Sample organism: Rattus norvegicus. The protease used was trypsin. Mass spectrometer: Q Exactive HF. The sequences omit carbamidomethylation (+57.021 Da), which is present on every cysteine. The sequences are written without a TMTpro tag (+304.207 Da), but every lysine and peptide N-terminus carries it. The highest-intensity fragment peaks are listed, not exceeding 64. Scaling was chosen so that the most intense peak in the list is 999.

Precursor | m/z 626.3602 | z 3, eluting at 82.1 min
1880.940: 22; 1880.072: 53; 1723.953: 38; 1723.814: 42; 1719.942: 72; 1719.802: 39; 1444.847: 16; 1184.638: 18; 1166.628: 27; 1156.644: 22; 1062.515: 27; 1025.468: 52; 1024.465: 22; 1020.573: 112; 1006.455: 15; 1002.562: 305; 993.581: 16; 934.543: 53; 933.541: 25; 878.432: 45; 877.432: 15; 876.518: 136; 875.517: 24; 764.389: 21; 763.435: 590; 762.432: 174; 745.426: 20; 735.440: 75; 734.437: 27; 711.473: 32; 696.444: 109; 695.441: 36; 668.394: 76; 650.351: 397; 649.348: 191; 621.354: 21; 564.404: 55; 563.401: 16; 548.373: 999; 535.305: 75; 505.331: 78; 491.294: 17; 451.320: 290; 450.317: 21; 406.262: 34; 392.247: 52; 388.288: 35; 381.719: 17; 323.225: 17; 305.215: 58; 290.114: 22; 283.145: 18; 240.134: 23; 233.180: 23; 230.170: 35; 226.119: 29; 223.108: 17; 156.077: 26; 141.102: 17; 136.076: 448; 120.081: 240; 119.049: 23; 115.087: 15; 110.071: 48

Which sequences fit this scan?
TENLLGSYFPK
ID confidence: 99%
Not ruled out: none found

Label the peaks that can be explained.
y2 at 548.373, Imm-Y at 136.076, y6 at 1002.562, y1 at 451.320, Imm-F at 120.081, b3 at 649.348, b4 at 762.432, b2 at 535.305, cleaved tag at 305.215, y3 at 695.441, b1 at 406.262, a4 at 734.437, b5 at 875.517, a3 at 621.354

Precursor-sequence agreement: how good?
The calculated m/z is 626.3603, so the error is -0.2 ppm.

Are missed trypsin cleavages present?
There are none.

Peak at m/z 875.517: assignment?
mz=875.517; ion=b5; description=the first 5 residues (TENLL), charge 1+